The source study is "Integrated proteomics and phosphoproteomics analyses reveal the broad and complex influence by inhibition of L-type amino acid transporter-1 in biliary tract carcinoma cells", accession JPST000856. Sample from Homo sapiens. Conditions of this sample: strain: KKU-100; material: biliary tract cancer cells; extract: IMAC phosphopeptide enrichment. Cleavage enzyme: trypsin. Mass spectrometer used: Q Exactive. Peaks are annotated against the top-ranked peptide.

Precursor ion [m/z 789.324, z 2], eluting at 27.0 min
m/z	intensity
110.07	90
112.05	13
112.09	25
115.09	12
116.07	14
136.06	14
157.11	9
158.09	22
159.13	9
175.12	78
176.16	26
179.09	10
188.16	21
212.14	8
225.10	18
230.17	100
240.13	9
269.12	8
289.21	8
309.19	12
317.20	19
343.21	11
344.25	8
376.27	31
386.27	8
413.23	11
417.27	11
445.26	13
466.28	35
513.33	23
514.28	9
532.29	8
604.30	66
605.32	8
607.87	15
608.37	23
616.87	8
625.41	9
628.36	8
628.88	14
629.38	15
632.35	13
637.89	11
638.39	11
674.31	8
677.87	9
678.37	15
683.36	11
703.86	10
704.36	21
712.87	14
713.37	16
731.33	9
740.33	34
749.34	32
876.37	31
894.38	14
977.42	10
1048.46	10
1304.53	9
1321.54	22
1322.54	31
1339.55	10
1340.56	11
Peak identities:
* 175.12 = y1 +R
* 604.30 = y5
* 317.20 = b1 +(+229.16)-S
* 445.26 = b2 +Q
* 532.29 = b3 +S
* 157.11 = y1-H2O
* 158.09 = y1-NH3
* 514.28 = b3-H2O
* 674.31 = b4-H2O
* 876.37 = b6-H3PO4
* 977.42 = b7-H3PO4
* 1048.46 = b8-H3PO4
* 289.21 = a1
* 417.27 = a2
* 740.33 = prec-H3PO4 2+
* 112.09 = immonium R-NH3
* 230.17 = intact tag
Putative IDs:
  (+229.16)-SQSC(+57.02)S(+79.97)DTAQER, 85%
  (+229.16)-SQS(+79.97)C(+57.02)SDTAQER, 10%
PTMs: a TMT 6/10/11-plex tag on the N-terminus, carbamidomethylation on C4 and phosphorylation on S5; Formula: C54[13C]4H98N18[15N]O28PS; Cleavages seen: 5 of 10; Protein's organism: Homo sapiens; Observed mass: 1576.633 Da; Stretches of unproven order: C4-D6, T7-E10